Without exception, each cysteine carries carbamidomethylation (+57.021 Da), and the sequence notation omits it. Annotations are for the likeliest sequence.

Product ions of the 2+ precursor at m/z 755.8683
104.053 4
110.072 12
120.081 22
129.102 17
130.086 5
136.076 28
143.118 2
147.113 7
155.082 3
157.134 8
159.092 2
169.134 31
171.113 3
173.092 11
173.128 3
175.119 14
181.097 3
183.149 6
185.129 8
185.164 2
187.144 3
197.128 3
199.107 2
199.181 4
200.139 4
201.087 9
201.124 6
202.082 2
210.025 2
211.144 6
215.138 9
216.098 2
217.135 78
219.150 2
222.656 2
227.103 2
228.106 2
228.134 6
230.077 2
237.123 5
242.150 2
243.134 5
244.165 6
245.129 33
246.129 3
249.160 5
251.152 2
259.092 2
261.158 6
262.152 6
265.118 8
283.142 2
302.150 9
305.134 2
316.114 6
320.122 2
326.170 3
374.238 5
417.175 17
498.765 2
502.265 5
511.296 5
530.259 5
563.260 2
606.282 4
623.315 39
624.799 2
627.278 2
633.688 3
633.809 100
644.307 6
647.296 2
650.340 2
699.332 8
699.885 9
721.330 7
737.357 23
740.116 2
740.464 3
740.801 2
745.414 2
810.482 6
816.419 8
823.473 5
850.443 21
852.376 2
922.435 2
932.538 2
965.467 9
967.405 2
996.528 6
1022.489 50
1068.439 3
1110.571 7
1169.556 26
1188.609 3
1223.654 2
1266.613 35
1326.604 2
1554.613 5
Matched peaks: y1 = 175.119; y2 = 262.152; y5 = 623.315; y6 = 737.357; y7 = 850.443; y8 = 965.467; y9 = 1022.489; y10 = 1169.556; y11 = 1266.613; y11(2+) = 633.809; y12(2+) = 699.332; b2 = 245.129; y5-NH3 = 606.282; y11-H2O(2+) = 624.799; a2 = 217.135; int. PT-CO = 171.113; int. PT-H2O = 181.097; int. PT = 199.107; int. LN-CO = 200.139; int. LN = 228.134; int. TY-CO = 237.123; int. TY = 265.118; int. PFG = 302.150; int. FGD = 320.122; int. PFGD = 417.175; int. PFGDL = 530.259; int. PFGDLN = 644.307; Imm-M = 104.053; Imm-F = 120.081; Imm-Y = 136.076
Best candidate: IMPFGDLNPTYSR, 0.99
PTMs: none; Chemical formula: C68H103N17O20S; Share of listed intensity explained: 64%; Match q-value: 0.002; Neutral mass: 1509.722 Da; Termini: one end was not made by the enzyme

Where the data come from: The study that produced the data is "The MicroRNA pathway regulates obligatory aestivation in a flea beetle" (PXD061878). The sample originates from Psylliodes chrysocephalus. Recorded for this sample: material: whole body, adult females (pool of 4). Digestion was done with trypsin. Data were collected with HCD fragmentation on Q Exactive.